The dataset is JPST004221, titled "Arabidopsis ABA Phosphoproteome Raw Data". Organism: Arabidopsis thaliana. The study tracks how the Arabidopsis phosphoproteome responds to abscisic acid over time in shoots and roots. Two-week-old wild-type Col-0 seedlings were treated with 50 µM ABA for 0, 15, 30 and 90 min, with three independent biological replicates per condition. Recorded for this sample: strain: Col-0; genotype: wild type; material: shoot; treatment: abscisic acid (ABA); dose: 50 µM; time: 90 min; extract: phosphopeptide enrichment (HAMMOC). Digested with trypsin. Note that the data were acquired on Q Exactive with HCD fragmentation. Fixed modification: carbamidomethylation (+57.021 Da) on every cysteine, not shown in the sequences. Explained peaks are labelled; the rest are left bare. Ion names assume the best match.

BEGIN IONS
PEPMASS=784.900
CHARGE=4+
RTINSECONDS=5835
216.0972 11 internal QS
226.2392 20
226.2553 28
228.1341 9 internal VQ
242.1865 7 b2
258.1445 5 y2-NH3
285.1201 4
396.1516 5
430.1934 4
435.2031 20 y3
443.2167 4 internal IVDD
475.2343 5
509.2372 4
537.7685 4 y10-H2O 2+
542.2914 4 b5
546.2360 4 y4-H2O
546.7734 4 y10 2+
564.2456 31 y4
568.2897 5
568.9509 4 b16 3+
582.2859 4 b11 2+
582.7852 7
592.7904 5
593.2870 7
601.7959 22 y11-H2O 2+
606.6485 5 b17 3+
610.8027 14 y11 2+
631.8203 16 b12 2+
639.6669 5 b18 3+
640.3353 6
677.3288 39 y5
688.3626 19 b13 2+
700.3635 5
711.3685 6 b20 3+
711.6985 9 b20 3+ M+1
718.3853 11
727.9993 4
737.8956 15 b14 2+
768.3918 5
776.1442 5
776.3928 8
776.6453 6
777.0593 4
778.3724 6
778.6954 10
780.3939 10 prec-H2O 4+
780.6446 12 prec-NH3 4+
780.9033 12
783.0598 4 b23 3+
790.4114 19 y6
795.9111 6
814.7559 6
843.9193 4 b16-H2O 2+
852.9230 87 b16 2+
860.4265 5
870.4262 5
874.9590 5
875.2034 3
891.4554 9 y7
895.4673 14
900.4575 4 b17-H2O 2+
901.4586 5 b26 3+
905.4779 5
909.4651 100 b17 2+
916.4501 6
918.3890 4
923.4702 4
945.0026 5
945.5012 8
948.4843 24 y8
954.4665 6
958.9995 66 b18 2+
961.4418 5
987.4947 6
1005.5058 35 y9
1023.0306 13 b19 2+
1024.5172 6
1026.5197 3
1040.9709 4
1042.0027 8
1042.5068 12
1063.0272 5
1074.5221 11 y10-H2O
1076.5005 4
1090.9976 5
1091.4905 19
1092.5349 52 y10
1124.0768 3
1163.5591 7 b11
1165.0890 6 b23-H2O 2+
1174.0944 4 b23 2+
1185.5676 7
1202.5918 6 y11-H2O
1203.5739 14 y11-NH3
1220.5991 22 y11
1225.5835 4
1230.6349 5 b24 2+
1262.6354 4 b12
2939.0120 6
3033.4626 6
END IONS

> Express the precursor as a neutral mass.
By the relation M = (m/z − 1.00728) × 4, M is 3135.571 Da.

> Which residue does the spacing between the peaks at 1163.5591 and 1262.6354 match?
For a gap of 99.0763, the match is valine (V), with residue mass 99.0684.

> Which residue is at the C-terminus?
K, lysine.

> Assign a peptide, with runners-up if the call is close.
{"LKEGNPAGCHVVIVDDLVQSGGTLIECQK": "very high"}